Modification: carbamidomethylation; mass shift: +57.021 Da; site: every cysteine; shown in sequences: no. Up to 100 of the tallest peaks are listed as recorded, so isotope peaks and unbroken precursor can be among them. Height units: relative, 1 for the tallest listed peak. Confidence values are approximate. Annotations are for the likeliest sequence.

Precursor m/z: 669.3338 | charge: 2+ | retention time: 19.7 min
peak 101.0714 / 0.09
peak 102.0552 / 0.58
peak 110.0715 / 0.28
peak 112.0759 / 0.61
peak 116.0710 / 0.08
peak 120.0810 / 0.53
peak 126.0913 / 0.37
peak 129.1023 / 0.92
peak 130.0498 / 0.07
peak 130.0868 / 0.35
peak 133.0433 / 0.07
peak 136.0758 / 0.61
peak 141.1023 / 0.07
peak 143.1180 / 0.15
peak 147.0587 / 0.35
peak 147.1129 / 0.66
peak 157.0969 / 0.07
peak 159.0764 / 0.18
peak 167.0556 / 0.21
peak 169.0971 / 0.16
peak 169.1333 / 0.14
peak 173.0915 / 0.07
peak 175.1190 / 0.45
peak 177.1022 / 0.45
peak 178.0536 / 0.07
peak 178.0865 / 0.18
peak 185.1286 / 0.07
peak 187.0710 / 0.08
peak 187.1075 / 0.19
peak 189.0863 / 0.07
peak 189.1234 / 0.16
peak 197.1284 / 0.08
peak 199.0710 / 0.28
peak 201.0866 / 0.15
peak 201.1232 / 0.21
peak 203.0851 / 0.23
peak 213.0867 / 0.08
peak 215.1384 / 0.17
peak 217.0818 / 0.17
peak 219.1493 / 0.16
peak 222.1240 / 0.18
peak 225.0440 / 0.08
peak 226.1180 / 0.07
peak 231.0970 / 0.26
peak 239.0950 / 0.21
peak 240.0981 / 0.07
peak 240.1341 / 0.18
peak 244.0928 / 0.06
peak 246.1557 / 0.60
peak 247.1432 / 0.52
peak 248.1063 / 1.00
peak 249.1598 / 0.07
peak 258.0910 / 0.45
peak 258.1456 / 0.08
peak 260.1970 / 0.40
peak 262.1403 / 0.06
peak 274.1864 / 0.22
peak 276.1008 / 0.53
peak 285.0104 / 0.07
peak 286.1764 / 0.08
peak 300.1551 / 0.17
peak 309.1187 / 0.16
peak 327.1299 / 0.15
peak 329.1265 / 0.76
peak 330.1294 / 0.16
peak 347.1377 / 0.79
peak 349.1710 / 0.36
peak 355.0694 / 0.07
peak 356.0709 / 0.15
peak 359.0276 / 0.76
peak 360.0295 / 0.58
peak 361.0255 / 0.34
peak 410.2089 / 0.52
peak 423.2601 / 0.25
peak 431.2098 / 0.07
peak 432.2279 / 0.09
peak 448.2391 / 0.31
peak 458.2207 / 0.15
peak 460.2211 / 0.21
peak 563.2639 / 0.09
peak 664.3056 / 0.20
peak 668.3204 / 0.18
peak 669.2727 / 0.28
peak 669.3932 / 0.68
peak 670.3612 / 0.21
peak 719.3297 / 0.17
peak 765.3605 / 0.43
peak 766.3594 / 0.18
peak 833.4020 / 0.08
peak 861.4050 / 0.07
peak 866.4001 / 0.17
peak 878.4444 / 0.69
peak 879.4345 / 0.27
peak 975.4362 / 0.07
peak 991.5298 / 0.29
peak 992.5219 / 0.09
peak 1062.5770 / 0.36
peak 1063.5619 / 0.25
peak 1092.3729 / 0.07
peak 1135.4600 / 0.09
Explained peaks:
  129.1023 y(1)-H2O+
  130.0868 y(1)-NH3+
  147.0587 a(1)+
  147.1129 y(1)+
  248.1063 a(2)+
  258.0910 b(2)-H2O+
  262.1403 y(2)+
  276.1008 b(2)+
  286.1764 internal-TAI
  329.1265 b(3)-H2O+
  330.1294 b(3)-H2O+ iso1
  347.1377 b(3)+
  349.1710 y(3)+
  431.2098 y(4)-NH3+
  432.2279 a(4)+
  448.2391 y(4)+
  460.2211 b(4)+
  563.2639 y(5)+
  765.3605 y(7)+
  766.3594 y(7)+ iso1
  878.4444 y(8)+
  991.5298 y(9)+
Shortlist: {"[Carbamyl]-MTAILTTDVSDK": 0.99}
Chemical formula: C55H96N14O22S
Theoretical neutral mass: 1336.6544 Da
Cleavages seen: 9 of 11
Observed mass: 1336.653 Da

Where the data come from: Species: Homo sapiens. Sample details: run type: fraction series; material: post-mortem brain tissue; clinical group: dementia; fraction: ERLIC fraction 17. Cleaved with trypsin. Peptides were fragmented with HCD.